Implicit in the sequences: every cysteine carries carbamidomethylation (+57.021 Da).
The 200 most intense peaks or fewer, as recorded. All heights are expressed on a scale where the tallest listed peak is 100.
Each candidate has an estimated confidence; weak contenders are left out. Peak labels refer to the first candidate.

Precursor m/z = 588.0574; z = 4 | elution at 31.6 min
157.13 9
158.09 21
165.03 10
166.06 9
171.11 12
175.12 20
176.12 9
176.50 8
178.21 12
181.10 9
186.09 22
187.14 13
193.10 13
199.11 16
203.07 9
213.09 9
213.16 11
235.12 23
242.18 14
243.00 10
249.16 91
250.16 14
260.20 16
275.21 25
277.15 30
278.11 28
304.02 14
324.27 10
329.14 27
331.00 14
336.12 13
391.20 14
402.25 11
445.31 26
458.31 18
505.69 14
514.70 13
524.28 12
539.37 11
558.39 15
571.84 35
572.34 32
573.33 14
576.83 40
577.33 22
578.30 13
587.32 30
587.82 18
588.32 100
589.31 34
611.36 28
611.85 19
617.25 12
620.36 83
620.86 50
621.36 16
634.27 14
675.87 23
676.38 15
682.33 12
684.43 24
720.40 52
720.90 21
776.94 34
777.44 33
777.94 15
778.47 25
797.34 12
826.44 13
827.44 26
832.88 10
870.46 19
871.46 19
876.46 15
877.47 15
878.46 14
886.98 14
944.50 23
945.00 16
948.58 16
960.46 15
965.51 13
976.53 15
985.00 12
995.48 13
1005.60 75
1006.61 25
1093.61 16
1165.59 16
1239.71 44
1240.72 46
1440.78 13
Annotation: 275.21 is y2; 445.31 is y4; 558.39 is y5; 778.47 is y7; 948.58 is y9; 1005.60 is y10; 571.84 is y11(2+); 1239.71 is y12; 620.36 is y12(2+); 720.40 is y14(2+); 776.94 is y15(2+); 886.98 is y17(2+); 944.50 is y18(2+); 277.15 is b2; 391.20 is b3; 634.27 is b6; 797.34 is b7; 675.87 is y13-H2O(2+); 878.46 is y17-NH3(2+); 617.25 is b6-NH3; 249.16 is a2; 158.09 is internal-NA-CO; 171.11 is internal-AV; 186.09 is internal-NA; 235.12 is internal-PH; 242.18 is internal-LK; 278.11 is internal-YN; 336.12 is internal-DGY; 250.16 is a2 M+1; 572.34 is y11(2+) M+1; 620.86 is y12(2+) M+1; 621.36 is y12(2+) M+2; 720.90 is y14(2+) M+1; 777.44 is y15(2+) M+1; 777.94 is y15(2+) M+2; 945.00 is y18(2+) M+1; 1006.61 is y10 M+1; 1240.72 is y12 M+1
Sequences that fit: {"IYNADGYIAEPHGAVGYLGLKK": "99%"}
Explained intensity: 54% | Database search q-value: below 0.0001 | Protein match: Threonine synthase (Fjoh_2573, A5FGS5) | Residues: 345-366 | Taxon: Flavobacterium johnsoniae | Measured neutral mass: 2348.200 Da

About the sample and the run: The analysed material came from Flavobacterium johnsoniae UW101. Digestion: trypsin. MS/MS acquired on Orbitrap Fusion Lumos.